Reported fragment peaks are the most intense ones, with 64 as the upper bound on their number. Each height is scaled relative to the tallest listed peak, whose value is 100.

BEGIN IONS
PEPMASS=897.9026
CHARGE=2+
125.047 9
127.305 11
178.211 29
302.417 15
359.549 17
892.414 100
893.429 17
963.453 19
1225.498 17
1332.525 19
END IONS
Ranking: {"AVLDGNM[Oxidation]DAPAYEDAAR": "60%", "something else": "40%"}
Identified fragments: 892.41 [y8], 963.45 [y9], 1225.50 [y11]

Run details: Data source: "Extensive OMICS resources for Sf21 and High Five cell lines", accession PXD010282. Species listed for the study: Spodoptera frugiperda and Trichoplusia ni. Experimental condition: strain: High Five; material: cells; extract: tryptic peptides, high pH reversed-phase prefractionated; method: MaxQuant Andromeda peak list, HCD FTMS. Digestion: trypsin. The peak lists were processed by MaxQuant, which moves fragments of known charge to their 1+ m/z.